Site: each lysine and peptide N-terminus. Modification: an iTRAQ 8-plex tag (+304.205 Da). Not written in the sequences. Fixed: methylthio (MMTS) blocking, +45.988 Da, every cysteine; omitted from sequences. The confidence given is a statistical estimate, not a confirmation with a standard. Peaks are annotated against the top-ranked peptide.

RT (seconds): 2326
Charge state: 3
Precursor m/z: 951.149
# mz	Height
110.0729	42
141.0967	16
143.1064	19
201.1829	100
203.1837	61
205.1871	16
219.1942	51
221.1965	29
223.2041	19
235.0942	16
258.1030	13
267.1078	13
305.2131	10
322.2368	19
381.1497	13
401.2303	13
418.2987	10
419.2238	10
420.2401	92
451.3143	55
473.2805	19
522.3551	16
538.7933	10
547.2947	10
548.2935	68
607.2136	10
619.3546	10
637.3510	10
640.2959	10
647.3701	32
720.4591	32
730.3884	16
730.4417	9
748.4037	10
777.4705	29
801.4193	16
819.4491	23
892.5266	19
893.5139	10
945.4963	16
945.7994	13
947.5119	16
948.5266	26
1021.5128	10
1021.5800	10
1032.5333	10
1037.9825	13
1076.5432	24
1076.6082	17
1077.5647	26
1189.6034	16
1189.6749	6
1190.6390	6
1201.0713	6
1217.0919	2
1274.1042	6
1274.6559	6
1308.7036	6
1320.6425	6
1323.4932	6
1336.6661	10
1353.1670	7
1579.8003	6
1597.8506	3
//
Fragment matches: y1 at 451.3143, y2 at 522.3551, y4 at 720.4591, y5 at 777.4705, b1 at 420.2401, b2 at 548.2935, b3 at 647.3701, b4 at 748.4037, b5 at 819.4491, b6 at 947.5119, b7 at 1076.5432, b11 at 1579.8003, b15²⁺ at 1037.9825, b19²⁺ at 1201.0713, int(NHE) at 381.1497, imm H at 110.0729, tag ion at 305.2131
Ranked matches:
1. DQVTAQEIFQDNHEDGPTAK: firm
PTMs: only the fixed ones | Elemental formula: C108[13C]14H191N33[15N]2O43 | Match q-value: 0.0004 | Protein: X-ray repair cross-complementing protein 5 (XRCC5, P13010) | Position in protein: 546-565 | Protein's organism: Homo sapiens | Neutral mass: 2850.425 Da

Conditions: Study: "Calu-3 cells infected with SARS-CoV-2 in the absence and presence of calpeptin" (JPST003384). Taxon: Homo sapiens. Conditions of this sample: strain: Calu-3; material: cells. Cleaved with trypsin. Measured on TripleTOF 5600.